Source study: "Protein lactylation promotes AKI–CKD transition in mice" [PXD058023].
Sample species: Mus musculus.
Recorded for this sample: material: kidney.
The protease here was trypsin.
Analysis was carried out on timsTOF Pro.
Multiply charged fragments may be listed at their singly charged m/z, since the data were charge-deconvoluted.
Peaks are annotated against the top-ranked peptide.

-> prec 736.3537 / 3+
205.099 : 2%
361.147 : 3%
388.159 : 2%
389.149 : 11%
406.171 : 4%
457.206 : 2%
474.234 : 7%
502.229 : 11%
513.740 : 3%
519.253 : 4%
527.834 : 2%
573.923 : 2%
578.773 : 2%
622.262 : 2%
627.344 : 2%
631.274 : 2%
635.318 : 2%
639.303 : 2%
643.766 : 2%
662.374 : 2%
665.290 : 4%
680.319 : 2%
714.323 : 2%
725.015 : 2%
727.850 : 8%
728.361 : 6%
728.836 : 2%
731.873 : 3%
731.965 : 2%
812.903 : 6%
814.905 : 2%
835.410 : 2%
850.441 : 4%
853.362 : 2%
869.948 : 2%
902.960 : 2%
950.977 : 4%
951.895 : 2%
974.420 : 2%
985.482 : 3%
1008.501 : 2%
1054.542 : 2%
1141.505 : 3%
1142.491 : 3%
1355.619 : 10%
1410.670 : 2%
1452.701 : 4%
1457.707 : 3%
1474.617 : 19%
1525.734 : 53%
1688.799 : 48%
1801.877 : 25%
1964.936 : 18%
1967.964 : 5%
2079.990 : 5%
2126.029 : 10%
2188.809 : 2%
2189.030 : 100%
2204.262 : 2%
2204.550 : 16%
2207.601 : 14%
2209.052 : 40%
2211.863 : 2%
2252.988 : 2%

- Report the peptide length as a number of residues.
  The peptide is 17 residues long.

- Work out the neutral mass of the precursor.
  2206.039 Da [(m/z − 1.00728) × 3].

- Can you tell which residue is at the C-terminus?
  It is lysine (K).

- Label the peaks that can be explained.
  627.344 y5+; 513.740 y8++ +HDM[+15.9949]; 1141.505 y9+ +D; 1355.619 y10+ +K[+86.0368]; 727.850 y11++ +V; 1525.734 y12+ +A; 1688.799 y13+ +Y; 1801.877 y14+ +L; 1964.936 y15+ +Y; 406.171 b3+ +QNY; 519.253 b4+ +L; 974.420 b15++; 388.159 b3-H2O+; 389.149 b3-NH3+; 502.229 b4-NH3+; 665.290 b5-NH3+; 835.410 b7-NH3+

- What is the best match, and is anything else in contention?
  QNYLYAVK[+86.0368]DHDM[+15.9949]FGYIK
Estimated confidence: very likely, 90%
Other contenders: none in contention

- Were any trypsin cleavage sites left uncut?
  Zero missed sites.

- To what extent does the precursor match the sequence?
  The calculated m/z is 736.3541, so the error is -0.6 ppm.